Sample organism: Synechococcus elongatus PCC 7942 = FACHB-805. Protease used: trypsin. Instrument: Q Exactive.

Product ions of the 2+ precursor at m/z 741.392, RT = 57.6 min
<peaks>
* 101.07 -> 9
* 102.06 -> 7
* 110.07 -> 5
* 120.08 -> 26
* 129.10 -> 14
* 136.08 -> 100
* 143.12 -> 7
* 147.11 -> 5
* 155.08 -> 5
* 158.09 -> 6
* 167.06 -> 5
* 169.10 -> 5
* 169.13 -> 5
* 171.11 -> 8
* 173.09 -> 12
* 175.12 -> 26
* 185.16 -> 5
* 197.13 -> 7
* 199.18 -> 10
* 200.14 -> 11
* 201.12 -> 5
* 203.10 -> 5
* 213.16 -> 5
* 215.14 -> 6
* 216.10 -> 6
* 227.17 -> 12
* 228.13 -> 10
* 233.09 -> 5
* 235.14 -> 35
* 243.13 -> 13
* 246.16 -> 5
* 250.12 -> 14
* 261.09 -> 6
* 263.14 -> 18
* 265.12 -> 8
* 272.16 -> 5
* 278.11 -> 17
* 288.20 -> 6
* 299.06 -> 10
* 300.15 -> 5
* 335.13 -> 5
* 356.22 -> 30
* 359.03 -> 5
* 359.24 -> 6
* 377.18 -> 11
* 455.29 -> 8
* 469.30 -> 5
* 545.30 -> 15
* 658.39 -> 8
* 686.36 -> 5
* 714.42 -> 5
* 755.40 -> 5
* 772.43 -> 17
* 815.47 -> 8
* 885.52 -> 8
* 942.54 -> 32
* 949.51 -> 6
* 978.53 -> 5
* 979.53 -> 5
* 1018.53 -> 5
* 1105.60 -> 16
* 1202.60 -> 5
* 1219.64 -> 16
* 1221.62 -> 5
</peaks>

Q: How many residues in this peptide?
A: Peptide length = 13 residues.

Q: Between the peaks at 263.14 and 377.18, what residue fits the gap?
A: Here the gap is 114.04, a match for asparagine (N) with its residue mass of 114.04.

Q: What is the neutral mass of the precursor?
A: Neutral mass: 1480.769 Da; formula: (m/z − 1.00728) × 2.

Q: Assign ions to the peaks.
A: 175.12 = y1 +R, 246.16 = y2 +A, 359.24 = y3 +L, 545.30 = y5 +GE, 658.39 = y6 +L, 772.43 = y7 +N, 885.52 = y8 +L, 942.54 = y9 +G, 1105.60 = y10 +Y, 1219.64 = y11 +N, 263.14 = b2 +VY, 377.18 = b3 +N, 158.09 = y1-NH3, 755.40 = y7-NH3, 235.14 = a2, 143.12 = GL-CO internal, 171.11 = GL internal, 200.14 = LN-CO internal, 215.14 = EL-CO internal, 228.13 = LN internal, 243.13 = EL internal, 250.12 = YN-CO internal, 278.11 = YN internal, 300.15 = LGE internal, 335.13 = NYG internal, 102.06 = imm E, 136.08 = imm Y

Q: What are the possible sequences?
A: VYNYGLNLGELAR 0.99

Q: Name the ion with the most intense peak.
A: m/z 136.08 represents imm Y, namely the immonium ion of tyrosine.